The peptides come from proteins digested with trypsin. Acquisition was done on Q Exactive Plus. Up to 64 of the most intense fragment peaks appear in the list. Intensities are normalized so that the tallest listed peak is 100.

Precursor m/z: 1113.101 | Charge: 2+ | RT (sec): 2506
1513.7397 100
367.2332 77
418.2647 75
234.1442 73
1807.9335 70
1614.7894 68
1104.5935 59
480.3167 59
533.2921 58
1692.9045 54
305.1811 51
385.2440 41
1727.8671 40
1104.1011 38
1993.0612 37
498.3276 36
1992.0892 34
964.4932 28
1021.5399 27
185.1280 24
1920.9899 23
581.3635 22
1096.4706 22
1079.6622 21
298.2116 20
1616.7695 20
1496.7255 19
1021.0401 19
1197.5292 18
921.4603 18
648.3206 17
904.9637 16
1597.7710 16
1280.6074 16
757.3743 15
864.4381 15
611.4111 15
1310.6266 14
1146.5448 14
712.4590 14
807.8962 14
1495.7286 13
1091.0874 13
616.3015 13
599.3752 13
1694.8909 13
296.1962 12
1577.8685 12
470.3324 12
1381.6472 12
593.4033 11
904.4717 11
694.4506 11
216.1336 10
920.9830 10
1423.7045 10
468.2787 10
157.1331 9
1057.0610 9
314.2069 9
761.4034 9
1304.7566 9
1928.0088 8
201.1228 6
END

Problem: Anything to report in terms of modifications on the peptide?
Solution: Yes. On the peptide: carbamidomethylation on C13.

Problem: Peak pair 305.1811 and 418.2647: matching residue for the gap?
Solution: With a residue mass of 113.0841, leucine or isoleucine (L/I) matches the gap of 113.0836.

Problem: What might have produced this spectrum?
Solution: LALSIITPNRPQC(+57.02)LDDLASK
Posterior probability: 0.99
Alternatives: none in contention

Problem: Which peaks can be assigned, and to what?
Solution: 157.1331 = a2, 185.1280 = b2, 201.1228 = internal-LS, 216.1336 = y2-H2O, 234.1442 = y2, 296.1962 = internal-LSI-H2O, 298.2116 = b3, 305.1811 = y3, 314.2069 = internal-LSI, 367.2332 = b4-H2O, 385.2440 = b4, 418.2647 = y4, 470.3324 = a5, 480.3167 = b5-H2O, 498.3276 = b5, 533.2921 = y5, 593.4033 = b6-H2O, 611.4111 = b6, 648.3206 = y6, 694.4506 = b7-H2O, 712.4590 = b7, 757.3743 = y13^2+, 761.4034 = y7, 807.8962 = y14^2+, 864.4381 = y15^2+, 904.4717 = b16^2+, 920.9830 = y16^2+, 964.4932 = y17^2+, 1021.0401 = y18^2+, 1021.5399 = y18^2+ iso1, 1079.6622 = b10, 1104.1011 = parent-H2O^2+, 1104.5935 = parent-NH3^2+, 1146.5448 = y10, 1304.7566 = b12, 1495.7286 = y13-H2O, 1496.7255 = y13-NH3, 1513.7397 = y13, 1577.8685 = b14, 1597.7710 = y14-NH3, 1614.7894 = y14, 1692.9045 = b15, 1727.8671 = y15, 1807.9335 = b16